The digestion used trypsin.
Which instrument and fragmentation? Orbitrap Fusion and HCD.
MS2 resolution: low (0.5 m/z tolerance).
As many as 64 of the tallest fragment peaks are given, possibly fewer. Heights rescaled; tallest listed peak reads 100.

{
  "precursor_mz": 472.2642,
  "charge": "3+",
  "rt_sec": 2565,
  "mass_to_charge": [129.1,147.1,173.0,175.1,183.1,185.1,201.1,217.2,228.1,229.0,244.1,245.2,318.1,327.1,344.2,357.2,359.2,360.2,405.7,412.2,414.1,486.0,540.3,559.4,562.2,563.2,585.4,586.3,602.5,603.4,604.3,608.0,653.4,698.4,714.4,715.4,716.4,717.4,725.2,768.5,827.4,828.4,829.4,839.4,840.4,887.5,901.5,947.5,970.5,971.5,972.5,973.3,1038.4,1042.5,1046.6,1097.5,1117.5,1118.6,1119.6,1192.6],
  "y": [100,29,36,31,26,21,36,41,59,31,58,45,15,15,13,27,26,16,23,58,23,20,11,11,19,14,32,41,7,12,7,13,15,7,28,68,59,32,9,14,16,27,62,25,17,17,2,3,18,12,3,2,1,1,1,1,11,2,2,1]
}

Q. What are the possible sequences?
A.
#1 LSPFMADIKPAPK [firm, 99%]

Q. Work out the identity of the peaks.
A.
147.1,y1
244.1,y2
412.2,y4
540.3,y5
653.4,y6
327.1,y6++
768.5,y7
839.4,y8
970.5,y9
486.0,y9++
1117.5,y10
559.4,y10++
608.0,y11++
405.7,y11+++
201.1,b2
586.3,b11++
129.1,y1-H2O
183.1,b2-H2O
173.0,a2
840.4,y8 iso1
971.5,y9 iso1
1118.6,y10 iso1

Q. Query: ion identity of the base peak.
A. m/z 129.1 represents y1-H2O, namely the last residue (K), charge 1+ after loss of water.

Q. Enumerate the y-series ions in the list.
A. y1, y2, y4, y5, y6, y7, y8, y9, y10 and y11.